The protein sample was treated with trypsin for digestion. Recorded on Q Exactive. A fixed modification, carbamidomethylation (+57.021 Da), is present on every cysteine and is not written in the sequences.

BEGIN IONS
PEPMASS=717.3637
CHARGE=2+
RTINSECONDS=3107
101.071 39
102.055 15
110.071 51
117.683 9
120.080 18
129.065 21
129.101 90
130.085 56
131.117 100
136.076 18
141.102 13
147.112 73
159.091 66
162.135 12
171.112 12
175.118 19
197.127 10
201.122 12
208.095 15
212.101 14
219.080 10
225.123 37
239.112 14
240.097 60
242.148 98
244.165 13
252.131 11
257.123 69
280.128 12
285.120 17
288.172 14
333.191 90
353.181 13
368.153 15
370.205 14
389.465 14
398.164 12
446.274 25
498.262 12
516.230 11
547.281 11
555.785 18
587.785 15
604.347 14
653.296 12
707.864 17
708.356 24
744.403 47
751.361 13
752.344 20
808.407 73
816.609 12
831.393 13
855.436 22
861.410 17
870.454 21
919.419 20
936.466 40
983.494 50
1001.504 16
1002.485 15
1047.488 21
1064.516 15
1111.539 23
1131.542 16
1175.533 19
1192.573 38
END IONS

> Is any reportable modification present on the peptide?
Yep: oxidation on M7.

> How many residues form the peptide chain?
The peptide has 12 residues.

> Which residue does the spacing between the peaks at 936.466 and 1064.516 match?
The gap comes to 128.050. The residue that fits is glutamine (Q), residue mass 128.059.

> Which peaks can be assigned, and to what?
101.07 is immonium Q, 129.10 is y1-H2O, 130.09 is y1-NH3, 147.11 is y1, 159.09 is immonium W, 225.12 is b2-NH3, 242.15 is b2, 257.12 is int QQ, 333.19 is y2, 353.18 is b3-NH3, 370.21 is b3, 446.27 is y3, 498.26 is b4, 587.79 is y10-H2O++, 604.35 is y5, 708.36 is p-H2O++, 744.40 is y7-CH4SO, 808.41 is y7, 919.42 is y8-NH3, 936.47 is y8, 1047.49 is y9-NH3, 1064.52 is y9, 1175.53 is y10-NH3, 1192.57 is y10

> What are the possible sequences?
LQQQQGM(ox)SALWK [almost certain]

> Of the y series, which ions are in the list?
y1, y2, y3, y5, y7, y8, y9 and y10.